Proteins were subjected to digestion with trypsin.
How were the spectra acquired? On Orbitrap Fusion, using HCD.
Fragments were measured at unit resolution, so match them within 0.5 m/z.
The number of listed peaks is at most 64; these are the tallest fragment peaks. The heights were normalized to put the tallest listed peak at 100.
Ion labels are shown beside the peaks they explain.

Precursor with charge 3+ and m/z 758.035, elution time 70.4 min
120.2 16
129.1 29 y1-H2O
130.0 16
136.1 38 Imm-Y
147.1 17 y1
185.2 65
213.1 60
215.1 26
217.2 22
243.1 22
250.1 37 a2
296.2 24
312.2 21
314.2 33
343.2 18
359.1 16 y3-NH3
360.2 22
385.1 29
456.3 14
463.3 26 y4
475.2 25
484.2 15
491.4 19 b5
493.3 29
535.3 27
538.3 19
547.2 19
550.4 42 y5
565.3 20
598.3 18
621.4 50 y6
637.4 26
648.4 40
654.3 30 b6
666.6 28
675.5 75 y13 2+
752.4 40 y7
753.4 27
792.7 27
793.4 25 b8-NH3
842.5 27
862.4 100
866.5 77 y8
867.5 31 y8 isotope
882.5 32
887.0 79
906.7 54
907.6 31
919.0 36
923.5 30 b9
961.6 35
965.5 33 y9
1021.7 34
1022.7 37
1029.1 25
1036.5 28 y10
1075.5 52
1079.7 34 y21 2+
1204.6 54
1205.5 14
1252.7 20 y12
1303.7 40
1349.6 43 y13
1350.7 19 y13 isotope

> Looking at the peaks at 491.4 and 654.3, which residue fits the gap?
The spacing of 162.9 matches tyrosine (Y), whose residue mass is 163.1.

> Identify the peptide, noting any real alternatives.
1. NYGGVYVGLPSEAVNMASSQTK (very strong)

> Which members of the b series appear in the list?
b5, b6 and b9.

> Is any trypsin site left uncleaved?
Zero.

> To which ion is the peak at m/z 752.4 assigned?
m/z 752.4 is due to y7, that is, the last 7 residues (MASSQTK), charge 1+.